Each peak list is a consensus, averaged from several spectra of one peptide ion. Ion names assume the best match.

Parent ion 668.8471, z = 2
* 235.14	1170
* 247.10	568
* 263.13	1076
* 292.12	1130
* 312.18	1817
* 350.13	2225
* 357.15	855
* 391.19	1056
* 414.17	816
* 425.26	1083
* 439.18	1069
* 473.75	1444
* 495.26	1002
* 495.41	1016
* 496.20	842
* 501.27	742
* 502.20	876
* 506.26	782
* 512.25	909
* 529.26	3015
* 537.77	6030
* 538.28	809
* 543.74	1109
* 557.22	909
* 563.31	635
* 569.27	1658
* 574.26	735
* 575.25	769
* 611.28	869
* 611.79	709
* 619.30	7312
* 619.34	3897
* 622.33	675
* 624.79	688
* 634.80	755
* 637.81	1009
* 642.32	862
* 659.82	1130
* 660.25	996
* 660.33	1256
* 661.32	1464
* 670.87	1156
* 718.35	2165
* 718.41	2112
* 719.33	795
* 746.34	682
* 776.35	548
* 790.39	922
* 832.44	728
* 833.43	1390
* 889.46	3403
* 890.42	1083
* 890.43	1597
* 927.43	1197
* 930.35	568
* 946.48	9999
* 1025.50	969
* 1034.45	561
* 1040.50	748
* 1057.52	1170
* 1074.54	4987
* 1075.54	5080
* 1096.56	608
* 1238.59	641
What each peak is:
312.18	y2
425.26	y3
619.34	y5
718.41	y6
832.44	y7
889.46	y8
946.48	y9
473.75	y9²⁺
1074.54	y10
537.77	y10²⁺
619.30	y11²⁺
263.13	b2
391.19	b3
718.35	b7
1025.50	b10
1057.52	y10-NH3
529.26	y10-NH3²⁺
235.14	a2
659.82	parent-H2O²⁺
660.33	parent-NH3²⁺
357.15	int QGGN
538.28	y10²⁺ isotope
1075.54	y10 isotope
First choice: VYQGGNVGHLHR (prob. 99%)
Chemical formula: C58H89N21O16
Monoisotopic mass: 1335.6796 Da
Order not shown by the fragments: G8-H9, H11-R12

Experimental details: The sample was sourced from Zea mays. Method used for fragmentation: CID.